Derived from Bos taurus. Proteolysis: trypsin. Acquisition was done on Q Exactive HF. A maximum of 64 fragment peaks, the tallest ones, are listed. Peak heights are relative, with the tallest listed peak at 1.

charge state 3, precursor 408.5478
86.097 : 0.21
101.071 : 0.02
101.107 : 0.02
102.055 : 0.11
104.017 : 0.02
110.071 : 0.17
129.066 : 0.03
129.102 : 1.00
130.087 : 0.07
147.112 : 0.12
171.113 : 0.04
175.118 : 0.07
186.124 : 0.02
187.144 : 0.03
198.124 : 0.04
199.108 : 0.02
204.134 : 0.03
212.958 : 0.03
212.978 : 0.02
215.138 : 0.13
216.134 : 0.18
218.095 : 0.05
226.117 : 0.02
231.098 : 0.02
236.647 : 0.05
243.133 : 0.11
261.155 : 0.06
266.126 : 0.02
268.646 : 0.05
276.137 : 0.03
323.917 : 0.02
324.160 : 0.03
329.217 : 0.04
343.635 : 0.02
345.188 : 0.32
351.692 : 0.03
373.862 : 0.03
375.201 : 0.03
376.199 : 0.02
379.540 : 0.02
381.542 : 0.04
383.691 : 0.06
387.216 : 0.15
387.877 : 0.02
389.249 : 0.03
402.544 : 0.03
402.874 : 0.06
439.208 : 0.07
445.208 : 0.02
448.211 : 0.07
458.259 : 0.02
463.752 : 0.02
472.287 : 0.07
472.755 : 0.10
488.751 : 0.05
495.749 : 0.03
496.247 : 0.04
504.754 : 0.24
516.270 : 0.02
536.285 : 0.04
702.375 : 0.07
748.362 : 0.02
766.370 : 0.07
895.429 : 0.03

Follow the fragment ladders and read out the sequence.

Precursor neutral mass is 1222.622 Da (m/z 408.5478, charge state 3+).

y series, C-terminal end first, starting from the mass of water plus a proton (19.018):
y1 147.112: +128.094 = K
y2 261.155: +114.043 = N
y3 389.249: +128.094 = K
y4 536.285: +147.036 = M(+15.99)
y6 766.370: +230.085 = possibly E + T (order not shown)
What is left from the last y ion to MH+: 457.26 = a gap, not read here

b ladder, read from the N-terminal end, beginning with a proton (1.007):
b2 216.134: +215.127 = possibly K + S (order not shown)
b3 329.217: +113.083 = L/I
b4 458.259: +129.042 = E

So far the sequence reads [215.127 Da]LE[230.085 Da]M(ox)KNK, with masses in place of the unread parts. I and L are not distinguished.

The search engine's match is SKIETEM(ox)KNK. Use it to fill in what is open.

Gap 215.127 -> SK (215.127)
Gap 230.085 -> TE (230.090)
The whole peptide comes to 1222.623 Da, against 1222.622 measured.

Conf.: very high
Ions assigned:
- 86.097: imm L/I
- 101.107: imm K
- 102.055: imm E
- 129.102: y1-H2O
- 130.087: y1-NH3
- 147.112: y1
- 198.124: b2-H2O
- 199.108: b2-NH3
- 216.134: b2
- 236.647: y4-CH4SO++
- 261.155: y2
- 268.646: y4++
- 324.160: y5-H2O++
- 329.217: b3
- 351.692: y6-CH4SO++
- 383.691: y6++
- 387.216: p-CH4SO+++
- 389.249: y3
- 402.544: p-H2O+++
- 402.874: p-NH3+++
- 439.208: y7-H2O++
- 448.211: y7++
- 458.259: b4
- 472.287: y4-CH4SO
- 472.755: y8-CH4SO++
- 495.749: y8-H2O++
- 496.247: y8-H2O++ iso1
- 504.754: y8++
- 536.285: y4
- 702.375: y6-CH4SO
- 748.362: y6-H2O
- 766.370: y6